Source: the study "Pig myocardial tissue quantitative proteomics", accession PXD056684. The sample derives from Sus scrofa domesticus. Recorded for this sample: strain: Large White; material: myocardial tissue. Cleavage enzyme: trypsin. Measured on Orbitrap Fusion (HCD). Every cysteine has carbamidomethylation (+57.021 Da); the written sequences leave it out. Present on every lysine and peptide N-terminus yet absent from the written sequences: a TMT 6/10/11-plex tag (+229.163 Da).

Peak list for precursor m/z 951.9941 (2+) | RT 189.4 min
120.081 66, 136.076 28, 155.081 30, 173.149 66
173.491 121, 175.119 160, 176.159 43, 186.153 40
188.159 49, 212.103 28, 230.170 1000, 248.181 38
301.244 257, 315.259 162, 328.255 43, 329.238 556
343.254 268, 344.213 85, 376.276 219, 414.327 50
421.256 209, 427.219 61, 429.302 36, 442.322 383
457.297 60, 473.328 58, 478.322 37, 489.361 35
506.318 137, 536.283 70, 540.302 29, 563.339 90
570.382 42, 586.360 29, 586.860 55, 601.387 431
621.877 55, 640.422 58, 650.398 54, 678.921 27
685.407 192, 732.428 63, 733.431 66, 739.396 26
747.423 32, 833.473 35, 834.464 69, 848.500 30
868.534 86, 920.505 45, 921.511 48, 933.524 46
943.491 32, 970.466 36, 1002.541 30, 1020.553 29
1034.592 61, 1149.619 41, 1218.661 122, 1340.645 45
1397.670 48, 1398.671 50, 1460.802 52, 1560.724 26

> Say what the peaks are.
y1+ +R = 175.119, y3+ +FV = 421.256, y4+ +D = 536.283, y8+ = 970.466, y12+ = 1340.645, y13+ +G = 1397.670, y14+ +Y = 1560.724, b1+ +L = 343.254, b2+ +Y = 506.318, b3+ +G = 563.339, b5+ +PS = 747.423, b6+ +S = 834.464, b7+ +V = 933.524, b8+ +S = 1020.553, b8-H2O+ = 1002.541, b9-H2O+ = 1149.619, a1+ = 315.259, a2+ = 478.322, immonium F = 120.081, immonium Y = 136.076, intact tag = 230.170, y13+ isotope = 1398.671

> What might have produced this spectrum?
  LYGPSSVSFAEDFVR (prob. 99%)
Probable co-eluting peptide: VLPTIDLSTMPQK, charge 2, m/z 951.06; its peaks: y1+ = 376.276, b2+ = 442.322, y3+ = 601.387, b4+ = 640.422, y4+ = 732.428, y5+ = 833.473, b6+ = 868.534, y6+ = 920.505